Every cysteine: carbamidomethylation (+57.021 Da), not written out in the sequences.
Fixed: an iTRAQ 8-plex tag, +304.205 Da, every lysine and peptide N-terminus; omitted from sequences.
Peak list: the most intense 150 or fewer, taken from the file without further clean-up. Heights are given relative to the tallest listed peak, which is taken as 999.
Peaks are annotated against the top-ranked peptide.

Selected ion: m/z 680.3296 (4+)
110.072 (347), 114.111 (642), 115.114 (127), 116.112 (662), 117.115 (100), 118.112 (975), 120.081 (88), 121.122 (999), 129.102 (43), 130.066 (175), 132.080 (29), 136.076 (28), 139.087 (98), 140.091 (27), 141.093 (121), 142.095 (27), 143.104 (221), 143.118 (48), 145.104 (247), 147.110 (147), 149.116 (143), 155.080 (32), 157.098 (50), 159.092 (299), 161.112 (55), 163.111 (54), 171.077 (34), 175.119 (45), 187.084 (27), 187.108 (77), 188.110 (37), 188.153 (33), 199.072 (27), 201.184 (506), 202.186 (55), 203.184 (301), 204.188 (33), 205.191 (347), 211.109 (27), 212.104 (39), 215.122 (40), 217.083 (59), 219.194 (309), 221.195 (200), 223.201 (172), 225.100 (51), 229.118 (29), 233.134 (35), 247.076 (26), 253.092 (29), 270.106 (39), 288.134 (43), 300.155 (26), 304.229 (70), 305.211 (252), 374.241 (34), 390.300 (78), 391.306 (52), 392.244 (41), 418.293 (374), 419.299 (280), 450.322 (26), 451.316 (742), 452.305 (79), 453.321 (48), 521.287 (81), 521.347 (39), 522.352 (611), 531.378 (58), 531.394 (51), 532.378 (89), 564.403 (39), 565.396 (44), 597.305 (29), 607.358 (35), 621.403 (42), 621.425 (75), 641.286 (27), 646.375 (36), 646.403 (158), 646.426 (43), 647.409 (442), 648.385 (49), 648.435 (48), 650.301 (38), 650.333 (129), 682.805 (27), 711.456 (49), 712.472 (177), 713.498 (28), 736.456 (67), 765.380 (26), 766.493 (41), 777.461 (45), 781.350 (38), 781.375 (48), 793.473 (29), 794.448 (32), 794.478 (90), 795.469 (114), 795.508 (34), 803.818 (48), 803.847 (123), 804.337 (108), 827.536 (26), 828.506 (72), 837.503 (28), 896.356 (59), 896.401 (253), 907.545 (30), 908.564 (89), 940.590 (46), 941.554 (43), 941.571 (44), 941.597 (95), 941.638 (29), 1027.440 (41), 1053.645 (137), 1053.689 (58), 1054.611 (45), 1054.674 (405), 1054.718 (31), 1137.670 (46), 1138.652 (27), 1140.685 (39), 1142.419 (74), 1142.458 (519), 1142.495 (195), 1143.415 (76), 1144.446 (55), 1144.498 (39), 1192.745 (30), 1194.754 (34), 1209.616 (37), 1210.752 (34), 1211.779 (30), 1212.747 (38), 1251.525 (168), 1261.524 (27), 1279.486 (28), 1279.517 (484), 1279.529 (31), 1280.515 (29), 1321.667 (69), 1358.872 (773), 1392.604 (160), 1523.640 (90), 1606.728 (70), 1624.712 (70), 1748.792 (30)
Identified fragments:
y1: 451.316
y2: 522.352
y3: 621.425
y4: 736.456
y5: 837.503
b1: 392.244
b2: 521.287
b3: 650.333
b4: 781.375
b5: 896.401
b6: 1027.440
b7: 1142.458
b8: 1279.517
b9: 1392.604
b10: 1523.640
b11: 1624.712
b8-H2O: 1261.524
b11-H2O++: 803.847
a8: 1251.525
Imm-H: 110.072
Imm-W: 159.092
intact tag: 305.211
reporter: 114.111
reporter: 115.114
reporter: 116.112
reporter: 117.115
reporter: 118.112
reporter: 121.122
b8 13C: 1280.515
First choice: SEEMDMDHIMTWATDVAK
Confidence in the match: almost certain
Modified residues: only the fixed ones; Elemental formula: C102[13C]14H184N28[15N]2O38S3; Monoisotopic mass: 2717.2960 Da; Precursor mass error: -2.5 ppm; Bond coverage: 16 of 17; Protein match: Mitogen-activated protein kinase kinase kinase 20 (MAP3K20, A0ABI8A0A4); Location: 99-116; Measured neutral mass: 2717.289 Da; Stretches of unproven order: W12-A13

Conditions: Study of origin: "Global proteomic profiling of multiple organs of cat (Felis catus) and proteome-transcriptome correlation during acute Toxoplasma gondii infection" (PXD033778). Sample source (organism): Felis catus. Sample conditions: time: 7 days post-infection. Enzyme used for proteolysis: trypsin. Acquisition instrument: TripleTOF 5600.